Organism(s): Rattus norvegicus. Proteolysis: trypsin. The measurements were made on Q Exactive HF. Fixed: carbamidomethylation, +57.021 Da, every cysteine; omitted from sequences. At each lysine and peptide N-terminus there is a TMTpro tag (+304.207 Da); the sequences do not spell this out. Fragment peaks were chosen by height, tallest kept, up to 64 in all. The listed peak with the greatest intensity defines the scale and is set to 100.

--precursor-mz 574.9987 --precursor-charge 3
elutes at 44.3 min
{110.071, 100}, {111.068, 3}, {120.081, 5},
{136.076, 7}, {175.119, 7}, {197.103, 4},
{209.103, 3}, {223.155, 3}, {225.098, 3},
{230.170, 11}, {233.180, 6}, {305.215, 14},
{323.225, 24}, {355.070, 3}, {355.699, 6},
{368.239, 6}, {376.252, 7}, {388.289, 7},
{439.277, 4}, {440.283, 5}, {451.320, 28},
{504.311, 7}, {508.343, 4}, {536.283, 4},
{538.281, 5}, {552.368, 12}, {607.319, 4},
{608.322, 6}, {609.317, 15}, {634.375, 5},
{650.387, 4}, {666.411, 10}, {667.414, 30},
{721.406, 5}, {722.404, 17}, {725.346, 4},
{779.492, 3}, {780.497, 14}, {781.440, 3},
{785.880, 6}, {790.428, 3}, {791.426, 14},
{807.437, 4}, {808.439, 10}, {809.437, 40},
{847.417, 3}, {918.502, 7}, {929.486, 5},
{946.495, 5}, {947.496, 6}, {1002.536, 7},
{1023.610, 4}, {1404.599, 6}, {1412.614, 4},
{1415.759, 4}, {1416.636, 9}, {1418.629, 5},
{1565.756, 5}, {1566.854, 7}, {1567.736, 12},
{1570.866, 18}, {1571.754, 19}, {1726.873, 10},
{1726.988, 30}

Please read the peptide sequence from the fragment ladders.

Given a precursor m/z of 574.9987 and a charge of 3+, the neutral mass equals 1721.974 Da.

y series, read from the C-terminus, starting from water plus a proton (19.018):
y1 451.320: +432.302 = K(+304.21)
y2 552.368: +101.048 = T
y3 666.411: +114.043 = N
y4 779.492: +113.081 = L/I
Final y -> MH+: 943.49 = a gap, not read here

In the b series, reading runs from the N-terminus and begins at a proton (1.007):
b1 376.252: +375.245 = A with the terminal +304.21
b2 536.283: +160.031 = C(+57.02)
b3 607.319: +71.036 = A
b5 807.437: +200.118 = a gap consistent with L/I + S, or T + V

From b 807.437, y 779.492 and the neutral mass: 137.06 = H

Combined: ACA<gap 200.118>HLNTK. These steps give only the mass of each gap. Any L could be I.

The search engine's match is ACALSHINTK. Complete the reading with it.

LS accounts for the 200.118 gap (calc. 200.116).
The whole peptide comes to 1721.974 Da, against 1721.974 measured.

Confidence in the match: 99%
Fragment matches: y1 451.32 | y2 552.37 | y3 666.41 | y4 779.49 | b1 376.25 | b2 536.28 | b3 607.32 | b5 807.44 | imm. H 110.07 | tag ion 305.22